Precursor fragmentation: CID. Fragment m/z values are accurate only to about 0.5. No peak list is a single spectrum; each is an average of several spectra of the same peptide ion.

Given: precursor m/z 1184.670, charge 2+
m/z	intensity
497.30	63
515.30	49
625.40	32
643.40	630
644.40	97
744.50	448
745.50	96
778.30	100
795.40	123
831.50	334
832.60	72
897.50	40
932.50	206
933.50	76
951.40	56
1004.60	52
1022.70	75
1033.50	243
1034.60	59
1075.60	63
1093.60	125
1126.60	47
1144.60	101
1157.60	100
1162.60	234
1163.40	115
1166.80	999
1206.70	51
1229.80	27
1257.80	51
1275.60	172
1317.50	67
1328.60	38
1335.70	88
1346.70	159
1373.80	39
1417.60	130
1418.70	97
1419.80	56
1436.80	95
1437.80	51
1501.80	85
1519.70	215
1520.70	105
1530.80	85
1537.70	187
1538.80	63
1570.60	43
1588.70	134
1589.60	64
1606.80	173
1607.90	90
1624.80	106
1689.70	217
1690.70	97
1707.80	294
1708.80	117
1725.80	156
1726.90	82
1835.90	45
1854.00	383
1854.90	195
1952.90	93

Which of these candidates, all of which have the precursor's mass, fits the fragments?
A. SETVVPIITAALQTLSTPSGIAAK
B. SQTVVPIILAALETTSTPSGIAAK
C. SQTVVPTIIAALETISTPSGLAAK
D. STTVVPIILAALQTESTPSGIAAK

Answer: B, SQTVVPIILAALETTSTPSGIAAK. Compare the matched b and y ions: 6 for A, 22 for B, 10 for C and 7 for D.

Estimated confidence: near certain
Peaks accounted for: 497.30 b5-H2O; 515.30 b5; 625.40 y7-H2O; 643.40 y7; 644.40 y7 M+1; 744.50 y8; 745.50 y8 M+1; 831.50 y9; 832.60 y9 M+1; 932.50 y10; 951.40 b9; 1004.60 b10-H2O; 1022.70 b10; 1033.50 y11; 1034.60 y11 M+1; 1075.60 b11-H2O; 1093.60 b11; 1144.60 y12-H2O; 1162.60 y12; 1163.40 y12 M+1; 1206.70 b12; 1257.80 y13-H2O; 1275.60 y13; 1328.60 y14-H2O; 1335.70 b13; 1346.70 y14; 1417.60 y15; 1436.80 b14; 1437.80 b14 M+1; 1519.70 b15-H2O; 1520.70 b15-H2O M+1; 1530.80 y16; 1537.70 b15; 1538.80 b15 M+1; 1606.80 b16-H2O; 1624.80 b16; 1707.80 b17-H2O; 1708.80 b17-H2O M+1; 1725.80 b17; 1726.90 b17 M+1; 1835.90 y19-H2O; 1854.00 y19; 1854.90 y19 M+1; 1952.90 y20